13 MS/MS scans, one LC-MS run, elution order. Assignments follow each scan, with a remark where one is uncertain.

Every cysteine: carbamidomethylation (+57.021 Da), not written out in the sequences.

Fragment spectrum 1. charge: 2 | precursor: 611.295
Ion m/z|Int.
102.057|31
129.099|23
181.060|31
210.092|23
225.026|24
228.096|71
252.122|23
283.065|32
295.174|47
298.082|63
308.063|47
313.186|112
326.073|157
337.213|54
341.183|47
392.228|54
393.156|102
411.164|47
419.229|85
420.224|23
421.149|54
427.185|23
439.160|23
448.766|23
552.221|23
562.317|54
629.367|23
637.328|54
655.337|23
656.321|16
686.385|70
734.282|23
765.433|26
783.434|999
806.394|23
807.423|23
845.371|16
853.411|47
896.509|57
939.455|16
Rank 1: S[Phospho]GTIPGPLSGQK (98%)
Elemental formula: C49H85N14O20P | Observed mass: 1220.575 Da
Peak identities: b2 at 225.03 | b3-98 at 228.10 | a3 at 298.08 | b3-18 at 308.06 | b3 at 326.07 | b4-98 at 341.18 | y8^2 at 392.23 | a4 at 411.16 | y4 at 419.23 | b4-18 at 421.15 | b4 at 439.16 | y9^2 at 448.77 | prec-98^2 at 562.32 | y6 at 629.37 | y7 at 686.39 | y8-18 at 765.43 | y8 at 783.43 | y9 at 896.51

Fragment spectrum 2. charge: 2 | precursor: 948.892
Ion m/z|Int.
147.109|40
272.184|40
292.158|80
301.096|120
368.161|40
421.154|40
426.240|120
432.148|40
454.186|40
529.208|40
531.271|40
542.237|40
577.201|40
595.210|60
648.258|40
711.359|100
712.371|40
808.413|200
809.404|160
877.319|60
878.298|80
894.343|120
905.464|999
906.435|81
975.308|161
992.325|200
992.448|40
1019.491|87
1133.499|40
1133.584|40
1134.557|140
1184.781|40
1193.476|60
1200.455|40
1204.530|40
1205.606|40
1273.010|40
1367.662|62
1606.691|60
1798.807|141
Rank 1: T[Phospho]M[Oxidation]SGGYANNPPPGMGPPR (65%) or TM[Oxidation]S[Phospho]GGYANNPPPGMGPPR (25%)
Positional isomers that this scan does not fully resolve.
Observed mass: 1895.769 Da
Peak identities for the leading candidate: y4 at 426.24 | b5-98 at 432.15 | b6-98 at 595.21 | y7 at 711.36 | y8 at 808.41 | b9-98 at 894.34 | y9 at 905.46 | b9-17 at 975.31 | b9 at 992.33 | y10 at 1019.49 | y13 at 1367.66

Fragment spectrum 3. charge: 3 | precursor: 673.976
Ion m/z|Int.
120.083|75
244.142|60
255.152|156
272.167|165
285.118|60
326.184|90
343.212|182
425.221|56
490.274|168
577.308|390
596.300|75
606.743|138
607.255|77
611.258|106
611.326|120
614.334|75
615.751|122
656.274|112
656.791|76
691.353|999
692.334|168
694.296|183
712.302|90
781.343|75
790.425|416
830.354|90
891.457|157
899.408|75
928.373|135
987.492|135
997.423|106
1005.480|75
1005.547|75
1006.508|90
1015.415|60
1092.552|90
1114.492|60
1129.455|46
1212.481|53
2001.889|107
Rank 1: RSS[Phospho]TVTSESNTVNSFAPR (65%) or RSST[Phospho]VTSESNTVNSFAPR (25%) or RS[Phospho]STVTSESNTVNSFAPR (10%)
Positional isomers that this scan does not fully resolve.
Observed mass: 2018.906 Da
Peak identities for the leading candidate: imm(F) at 120.08 | b2 at 244.14 | y2 at 272.17 | y3-17 at 326.18 | y3 at 343.21 | y4 at 490.27 | y5 at 577.31 | b11-18^2 at 606.74 | b5 at 611.26 | b6-98 at 614.33 | b11^2 at 615.75 | b12-18^2 at 656.27 | y6 at 691.35 | b6-18 at 694.30 | b6 at 712.30 | y7 at 790.43 | b15-18^2 at 830.35 | y8 at 891.46 | b8 at 928.37 | y9-18 at 987.49 | b9 at 1015.42 | y10 at 1092.55 | b10 at 1129.46 | b11-18 at 1212.48

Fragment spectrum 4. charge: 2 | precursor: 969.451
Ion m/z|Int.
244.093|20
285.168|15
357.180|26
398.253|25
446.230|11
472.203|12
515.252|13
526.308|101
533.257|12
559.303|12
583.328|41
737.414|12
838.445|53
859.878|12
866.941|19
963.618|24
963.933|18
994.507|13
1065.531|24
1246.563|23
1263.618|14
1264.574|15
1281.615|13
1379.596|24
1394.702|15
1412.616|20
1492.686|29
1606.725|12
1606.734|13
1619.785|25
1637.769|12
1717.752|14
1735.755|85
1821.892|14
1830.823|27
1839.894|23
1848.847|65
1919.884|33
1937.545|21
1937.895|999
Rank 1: RQLQGPGTS[Phospho]SATDLNELA (50%) or RQLQGPGTSS[Phospho]ATDLNELA (45%)
Positional isomers that this scan does not fully resolve.
Observed mass: 1936.887 Da
Peak identities for the leading candidate: b2 at 285.17 | int LNE at 357.18 | b3 at 398.25 | y4 at 446.23 | int DLNE at 472.20 | b4 at 526.31 | y5 at 559.30 | b5 at 583.33 | b7 at 737.41 | b8 at 838.45 | b16-17^2 at 859.88 | b10-98 at 994.51 | b11-98 at 1065.53 | b12-18 at 1246.56 | b12 at 1264.57 | b13-98 at 1281.62 | b13 at 1379.60 | b14-98 at 1394.70 | y14 at 1412.62 | b14 at 1492.69 | b15 at 1606.73 | b16-98 at 1637.77 | b16-18 at 1717.75 | b16 at 1735.76 | b17-18 at 1830.82 | b17 at 1848.85 | prec at 1937.90

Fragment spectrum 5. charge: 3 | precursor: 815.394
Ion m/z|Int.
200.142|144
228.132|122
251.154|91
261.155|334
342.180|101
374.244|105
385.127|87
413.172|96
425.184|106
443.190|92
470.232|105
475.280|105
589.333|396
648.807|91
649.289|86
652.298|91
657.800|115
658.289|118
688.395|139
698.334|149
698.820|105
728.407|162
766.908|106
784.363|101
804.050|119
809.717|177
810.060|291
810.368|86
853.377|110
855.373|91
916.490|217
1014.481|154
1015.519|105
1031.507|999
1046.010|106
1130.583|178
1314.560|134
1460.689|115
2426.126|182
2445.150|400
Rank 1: NLNQQADSIDNTVDNNVNTINK (99%)
Elemental formula: C98H162N32O41 | Observed mass: 2443.160 Da
Peak identities: a2 at 200.14 | b2 at 228.13 | y2 at 261.16 | b3 at 342.18 | y3 at 374.24 | int QQAD at 443.19 | b4 at 470.23 | y4 at 475.28 | y5 at 589.33 | b6-17 at 652.30 | y6 at 688.40 | b7 at 784.36 | prec-17^3 at 809.72 | b8-18 at 853.38 | y8 at 916.49 | y9-17 at 1014.48 | y9 at 1031.51 | y10 at 1130.58 | y13 at 1460.69

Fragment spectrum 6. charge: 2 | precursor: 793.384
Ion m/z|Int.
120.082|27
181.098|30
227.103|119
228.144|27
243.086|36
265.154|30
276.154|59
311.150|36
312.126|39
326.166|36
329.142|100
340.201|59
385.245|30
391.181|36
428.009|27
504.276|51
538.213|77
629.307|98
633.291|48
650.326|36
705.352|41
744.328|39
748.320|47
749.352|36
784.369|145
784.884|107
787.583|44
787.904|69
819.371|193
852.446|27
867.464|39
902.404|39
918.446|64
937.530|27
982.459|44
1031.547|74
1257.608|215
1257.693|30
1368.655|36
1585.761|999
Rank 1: QAEPELVADELDEK (90%)
Elemental formula: C67H108N16O28 | Observed mass: 1584.753 Da
Peak identities: y2 at 276.15 | b3 at 329.14 | y3 at 391.18 | y4 at 504.28 | b5-17 at 538.21 | y11^2 at 629.31 | b6-18 at 650.33 | y6 at 748.32 | prec-18^2 at 784.37 | prec-17^2 at 784.88 | y7 at 819.37 | y8 at 918.45 | y11 at 1257.61 | y12-18 at 1368.66 | prec at 1585.76

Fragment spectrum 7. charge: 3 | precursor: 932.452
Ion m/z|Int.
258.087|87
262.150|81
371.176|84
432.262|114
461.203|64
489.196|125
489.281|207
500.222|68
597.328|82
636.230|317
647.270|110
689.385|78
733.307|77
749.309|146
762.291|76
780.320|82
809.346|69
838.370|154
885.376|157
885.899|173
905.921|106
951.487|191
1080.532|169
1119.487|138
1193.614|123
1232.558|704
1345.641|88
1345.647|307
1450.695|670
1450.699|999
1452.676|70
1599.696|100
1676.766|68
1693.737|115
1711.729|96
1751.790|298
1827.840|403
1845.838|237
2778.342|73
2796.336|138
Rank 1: [Gln->pyro-Glu]-QVDYM[Oxidation]IQQNLIPCIEFDTVGAVSR (99%)
Elemental formula: C122H191N31O40S2 | Observed mass: 2794.334 Da
Peak identities: y2 at 262.15 | int IPC at 371.18 | y4 at 432.26 | a4 at 461.20 | b4 at 489.20 | y5 at 489.28 | b5 at 636.23 | y7 at 689.39 | b6 at 749.31 | y9 at 951.49 | y10 at 1080.53 | b9 at 1119.49 | y11 at 1193.61 | b10 at 1232.56 | b11 at 1345.65 | y13 at 1450.70 | b15-17 at 1827.84

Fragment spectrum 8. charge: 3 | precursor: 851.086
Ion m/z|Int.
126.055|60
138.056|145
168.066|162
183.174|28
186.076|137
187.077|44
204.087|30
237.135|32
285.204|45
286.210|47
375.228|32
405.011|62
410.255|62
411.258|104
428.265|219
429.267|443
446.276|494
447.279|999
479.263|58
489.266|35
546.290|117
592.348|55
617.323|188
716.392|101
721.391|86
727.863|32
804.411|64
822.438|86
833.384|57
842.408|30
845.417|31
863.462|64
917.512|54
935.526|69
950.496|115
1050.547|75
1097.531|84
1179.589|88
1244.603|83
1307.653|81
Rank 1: HVEIIETIDEQFM[Oxidation]SFVAGNVEK (99%)
Elemental formula: C113H175N27O38S | Observed mass: 2550.236 Da
Peak identities: b2 at 237.14 | y3 at 375.23 | b4 at 479.26 | y4 at 489.27 | y5 at 546.29 | b5 at 592.35 | y6 at 617.32 | y7 at 716.39 | b6 at 721.39 | b12^2 at 727.86 | b7 at 822.44 | prec-17^3 at 845.42 | y8 at 863.46 | b8-18 at 917.51 | b8 at 935.53 | y9 at 950.50 | b9 at 1050.55 | y10 at 1097.53 | b10 at 1179.59 | y11 at 1244.60 | b11 at 1307.65

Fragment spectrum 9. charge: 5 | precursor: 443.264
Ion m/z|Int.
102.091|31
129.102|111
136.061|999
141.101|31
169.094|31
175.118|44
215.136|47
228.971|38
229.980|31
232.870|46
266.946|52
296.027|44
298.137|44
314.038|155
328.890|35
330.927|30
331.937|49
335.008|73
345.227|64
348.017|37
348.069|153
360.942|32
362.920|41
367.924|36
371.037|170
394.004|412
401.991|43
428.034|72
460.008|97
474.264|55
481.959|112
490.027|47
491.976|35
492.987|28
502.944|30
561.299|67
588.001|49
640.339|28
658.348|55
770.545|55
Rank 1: KKPAEPAKLPTKPAPPSEAVR (90%)
Elemental formula: C100H170N28O28 | Observed mass: 2211.284 Da
Peak identities: b2^2 at 129.10 | y1 at 175.12 | y3 at 345.23 | y4 at 474.26 | y5 at 561.30 | y6-18 at 640.34 | y6 at 658.35

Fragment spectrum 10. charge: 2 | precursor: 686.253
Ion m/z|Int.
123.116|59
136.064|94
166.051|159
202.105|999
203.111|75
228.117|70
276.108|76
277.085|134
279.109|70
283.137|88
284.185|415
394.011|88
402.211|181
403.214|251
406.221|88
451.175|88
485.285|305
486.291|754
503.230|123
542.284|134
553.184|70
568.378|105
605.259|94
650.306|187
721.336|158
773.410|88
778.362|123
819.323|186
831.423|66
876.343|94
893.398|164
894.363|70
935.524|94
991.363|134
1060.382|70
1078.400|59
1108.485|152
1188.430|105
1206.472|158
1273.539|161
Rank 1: RNYS[Phospho]FAGDSQM[Oxidation] (99%)
Elemental formula: C53H79N16O23PS | Observed mass: 1370.491 Da
Peak identities: y1 at 166.05 | y2-17 at 277.09 | a3 at 406.22 | b4-98 at 503.23 | y5 at 553.18 | b5-98 at 650.31 | b6-98 at 721.34 | b7-98 at 778.36 | b6 at 819.32 | b7 at 876.34 | b8-98 at 893.40 | b8 at 991.36 | b9-18 at 1060.38 | b9 at 1078.40 | b10-98 at 1108.49 | b10-18 at 1188.43 | b10 at 1206.47

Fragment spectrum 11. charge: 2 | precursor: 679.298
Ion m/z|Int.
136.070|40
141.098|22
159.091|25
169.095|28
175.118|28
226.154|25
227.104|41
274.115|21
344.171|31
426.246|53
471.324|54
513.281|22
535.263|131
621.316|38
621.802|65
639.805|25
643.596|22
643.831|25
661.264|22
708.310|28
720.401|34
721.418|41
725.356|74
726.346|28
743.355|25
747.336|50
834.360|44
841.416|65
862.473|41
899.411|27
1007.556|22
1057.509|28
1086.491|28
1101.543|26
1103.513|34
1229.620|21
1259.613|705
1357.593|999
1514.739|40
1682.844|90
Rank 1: RSLS[Phospho]SPDSSWR (75%) or RS[Phospho]LSSPDSSWR (20%)
Positional isomers that this scan does not fully resolve.
Observed mass: 1356.581 Da
Peak identities for the leading candidate: imm(W) at 159.09 | y1 at 175.12 | y2-17 at 344.17 | b4-98 at 426.25 | b5-98 at 513.28 | y4 at 535.26 | b6 at 708.31 | b7-98 at 725.36 | y6 at 747.34 | y7 at 834.36 | b9-98 at 899.41 | y10-98 at 1103.51

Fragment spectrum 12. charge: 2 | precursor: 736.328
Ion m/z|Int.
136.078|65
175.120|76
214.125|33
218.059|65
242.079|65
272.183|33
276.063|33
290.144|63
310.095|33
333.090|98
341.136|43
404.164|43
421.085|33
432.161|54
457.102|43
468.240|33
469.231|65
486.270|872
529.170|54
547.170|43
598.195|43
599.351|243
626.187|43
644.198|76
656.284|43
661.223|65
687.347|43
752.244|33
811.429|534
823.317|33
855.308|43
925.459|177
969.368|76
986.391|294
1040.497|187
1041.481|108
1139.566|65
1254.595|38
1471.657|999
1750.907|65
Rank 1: GCDVDNPDIPVDR (99%)
Elemental formula: C59H94N18O24S | Observed mass: 1470.641 Da
Peak identities: y1 at 175.12 | b2 at 218.06 | int CD at 276.06 | y2 at 290.14 | b3 at 333.09 | b4 at 432.16 | y4-17 at 469.23 | y4 at 486.27 | b5-18 at 529.17 | y5 at 599.35 | b6-17 at 644.20 | b6 at 661.22 | y7 at 811.43 | b8-18 at 855.31 | y8 at 925.46 | b9-17 at 969.37 | b9 at 986.39 | y9 at 1040.50 | y10 at 1139.57 | y11 at 1254.60

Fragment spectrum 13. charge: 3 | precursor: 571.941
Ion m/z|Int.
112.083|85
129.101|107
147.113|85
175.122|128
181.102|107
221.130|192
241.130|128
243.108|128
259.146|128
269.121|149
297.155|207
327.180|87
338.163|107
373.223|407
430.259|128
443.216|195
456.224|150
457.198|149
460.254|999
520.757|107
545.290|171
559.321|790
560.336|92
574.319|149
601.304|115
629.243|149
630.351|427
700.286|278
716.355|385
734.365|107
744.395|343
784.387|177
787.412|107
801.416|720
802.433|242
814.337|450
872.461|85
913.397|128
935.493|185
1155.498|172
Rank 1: TRS[Phospho]FGANVGNAVSPTR (95%) or T[Phospho]RSFGANVGNAVSPTR (5%)
Positional isomers that this scan does not fully resolve.
Elemental formula: C68H113N24O26P | Observed mass: 1712.801 Da
Peak identities for the leading candidate: y1 at 175.12 | b2-17 at 241.13 | int GAN at 243.11 | b3-98 at 327.18 | y3 at 373.22 | y4-17 at 443.22 | b8^2 at 457.20 | y4 at 460.25 | y5 at 559.32 | b5 at 629.24 | y6 at 630.35 | b6 at 700.29 | b7-98 at 716.36 | y7 at 744.40 | y8-17 at 784.39 | y8 at 801.42 | b7 at 814.34 | b8 at 913.40 | b11 at 1155.50

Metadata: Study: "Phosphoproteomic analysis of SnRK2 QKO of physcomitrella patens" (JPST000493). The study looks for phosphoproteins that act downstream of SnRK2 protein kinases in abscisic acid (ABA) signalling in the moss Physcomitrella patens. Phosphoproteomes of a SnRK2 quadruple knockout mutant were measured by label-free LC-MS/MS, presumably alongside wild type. The sample: organism: Physcomitrella patens. The peptides result from digestion with trypsin. Spectra were acquired on TripleTOF 5600.